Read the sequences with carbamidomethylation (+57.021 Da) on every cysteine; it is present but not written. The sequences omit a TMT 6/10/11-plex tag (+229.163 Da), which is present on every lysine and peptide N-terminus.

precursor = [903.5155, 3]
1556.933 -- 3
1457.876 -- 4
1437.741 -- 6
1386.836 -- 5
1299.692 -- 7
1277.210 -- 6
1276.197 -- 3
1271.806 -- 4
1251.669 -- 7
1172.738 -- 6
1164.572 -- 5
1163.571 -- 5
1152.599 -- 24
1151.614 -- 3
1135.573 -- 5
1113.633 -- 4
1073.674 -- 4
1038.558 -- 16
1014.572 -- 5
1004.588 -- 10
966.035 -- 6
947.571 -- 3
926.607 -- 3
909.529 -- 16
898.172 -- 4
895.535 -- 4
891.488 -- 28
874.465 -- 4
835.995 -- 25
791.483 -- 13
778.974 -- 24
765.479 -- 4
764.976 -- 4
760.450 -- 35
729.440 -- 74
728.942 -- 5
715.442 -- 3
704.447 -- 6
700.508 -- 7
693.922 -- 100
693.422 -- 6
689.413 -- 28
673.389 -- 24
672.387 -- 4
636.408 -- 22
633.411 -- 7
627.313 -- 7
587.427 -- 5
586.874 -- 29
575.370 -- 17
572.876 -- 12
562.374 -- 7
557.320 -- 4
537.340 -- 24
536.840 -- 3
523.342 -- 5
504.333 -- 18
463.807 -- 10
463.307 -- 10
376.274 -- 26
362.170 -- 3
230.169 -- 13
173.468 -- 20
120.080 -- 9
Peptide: KLPEFVVDAVNFMANAQK
Estimated confidence: very high, 99%
PTMs: only the fixed ones | Chemical formula: C116[13C]12H205N26[15N]3O32S | Matched intensity: 74% | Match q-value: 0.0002 | Source protein: Adenylosuccinate synthetase (CTHT_0026290, G0S6I0) | Position in protein: 193-210 | Taxon: Chaetomium thermophilum | Observed mass: 2707.525 Da | Residues the ladder does not order: P3-E4
Assigned peaks:
120.080 imm. F
230.169 tag ion
376.274 y1
463.807 b4++
504.333 y2
537.340 b5++
575.370 y3
586.874 b6++
587.427 b1
636.408 b7++
672.387 y4-NH3
689.413 y4
693.922 b8++
700.508 b2
729.440 b9++
760.450 y5
778.974 b10++
835.995 b11++
874.465 y6-NH3
891.488 y6
909.529 b12++
926.607 b4
1038.558 y7
1073.674 b5
1135.573 y8-NH3
1152.599 y8
1172.738 b6
1251.669 y9
1271.806 b7
1386.836 b8
1437.741 y11
1457.876 b9
1556.933 b10

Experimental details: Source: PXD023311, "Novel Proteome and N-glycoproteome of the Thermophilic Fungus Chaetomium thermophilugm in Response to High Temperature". Derived from Thermochaetoides thermophila. Conditions of this sample: strain: CGMCC 3.17990; material: mycelium; medium: CCM medium; time: 3 days growth; temperature: 30, 50 and 55 °C mixed in one TMT set; fraction: 10. Protein cleavage by trypsin. Acquisition details: instrument Q Exactive Plus, fragmentation HCD.